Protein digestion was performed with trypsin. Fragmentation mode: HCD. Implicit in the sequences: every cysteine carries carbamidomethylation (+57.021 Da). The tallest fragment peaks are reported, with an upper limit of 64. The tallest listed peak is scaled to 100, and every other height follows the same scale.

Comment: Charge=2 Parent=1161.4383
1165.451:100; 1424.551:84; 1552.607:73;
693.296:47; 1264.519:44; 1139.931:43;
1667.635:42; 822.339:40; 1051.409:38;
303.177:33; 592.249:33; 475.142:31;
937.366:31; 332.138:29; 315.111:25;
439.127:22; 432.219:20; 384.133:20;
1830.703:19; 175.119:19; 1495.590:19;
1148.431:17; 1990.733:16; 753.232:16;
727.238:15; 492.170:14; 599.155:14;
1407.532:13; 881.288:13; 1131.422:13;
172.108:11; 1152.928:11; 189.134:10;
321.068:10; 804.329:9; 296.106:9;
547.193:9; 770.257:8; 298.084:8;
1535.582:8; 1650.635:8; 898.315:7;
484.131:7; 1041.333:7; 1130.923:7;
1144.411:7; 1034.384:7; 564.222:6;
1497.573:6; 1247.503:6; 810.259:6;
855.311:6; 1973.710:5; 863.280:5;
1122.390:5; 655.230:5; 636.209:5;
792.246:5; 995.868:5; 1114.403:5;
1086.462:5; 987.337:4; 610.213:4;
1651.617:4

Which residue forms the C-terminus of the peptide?
Arginine, symbol R.

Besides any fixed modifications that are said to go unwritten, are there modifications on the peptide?
Yes, as follows: carbamylation on the N-terminus.

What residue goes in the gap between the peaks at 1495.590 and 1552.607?
The gap comes to 57.017. The residue that fits is glycine (G), residue mass 57.021.

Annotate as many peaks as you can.
y1 (175.119), y2 (303.177), y3 (432.219), y4 (592.249), y5 (693.296), y6 (822.339), y7 (937.366), y8 (1051.409), y9 (1165.451), y10 (1264.519), y11 (1424.551), y12 (1495.590), y13 (1552.607), y14 (1667.635), y15 (1830.703), y16 (1990.733), y16^2 (995.868), b1 (172.108), b2 (332.138), b3 (492.170), b4 (655.230), b5 (770.257), b7 (898.315), y6-18 (804.329), y8-17 (1034.384), y9-17 (1148.431), y10-17 (1247.503), y11-17 (1407.532), y13-17 (1535.582), y16-17 (1973.710), b2-17 (315.111), b3-17 (475.142), b5-17 (753.232), b6-17 (810.259), b7-17 (881.288), precursor-17^2 (1152.928), CC internal (321.068), CYD internal (439.127), CCY internal (484.131), CCYD internal (599.155)

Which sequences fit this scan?
(carb)-KCCYDGACVNNDETCEQR [99%]

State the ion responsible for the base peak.
The peak at m/z 1165.451 is assigned to y9, which represents the last 9 residues (NNDETCEQR), charge 1+.

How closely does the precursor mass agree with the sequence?
Taking 1161.4356 as the calculated m/z, the error equals +2.4 ppm.